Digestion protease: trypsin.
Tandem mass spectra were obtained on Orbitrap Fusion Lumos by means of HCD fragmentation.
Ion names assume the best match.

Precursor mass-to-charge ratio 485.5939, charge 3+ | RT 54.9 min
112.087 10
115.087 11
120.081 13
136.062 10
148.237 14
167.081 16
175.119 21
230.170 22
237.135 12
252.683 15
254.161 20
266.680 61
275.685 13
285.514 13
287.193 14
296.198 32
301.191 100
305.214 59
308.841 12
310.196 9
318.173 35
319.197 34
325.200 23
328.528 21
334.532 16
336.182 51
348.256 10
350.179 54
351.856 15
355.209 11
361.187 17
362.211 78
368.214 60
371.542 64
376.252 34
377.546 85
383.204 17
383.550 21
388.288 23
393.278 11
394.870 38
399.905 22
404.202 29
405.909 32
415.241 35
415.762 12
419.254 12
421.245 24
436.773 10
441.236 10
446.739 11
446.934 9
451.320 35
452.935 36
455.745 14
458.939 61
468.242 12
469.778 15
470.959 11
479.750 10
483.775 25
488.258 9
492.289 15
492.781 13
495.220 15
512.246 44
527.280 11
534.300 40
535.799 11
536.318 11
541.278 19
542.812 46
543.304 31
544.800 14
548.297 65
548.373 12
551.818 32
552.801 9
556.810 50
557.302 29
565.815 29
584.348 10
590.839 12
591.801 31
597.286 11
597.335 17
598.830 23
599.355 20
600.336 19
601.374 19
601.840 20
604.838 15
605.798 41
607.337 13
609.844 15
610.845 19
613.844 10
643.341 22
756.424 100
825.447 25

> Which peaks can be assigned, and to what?
R-NH3 immonium	112.087
b2++	266.680
b3-H3PO4++	301.191
intact tag	305.214
a1	348.256
b3++	350.179
b1	376.252
int PRE	383.204
precursor-H3PO4+++	452.935
b5-NH3++	468.242
b6-H3PO4++	492.289
int PREE	512.246
b6++	541.278
b7-H3PO4++	556.810
b7-NH3++	597.286
b3-H3PO4	601.374
b7++	605.798
y6	756.424
y7-H3PO4	825.447

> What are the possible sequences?
[TMTpro]-ARS[Phospho]PREEIL [almost certain, 99%]

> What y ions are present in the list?
y6.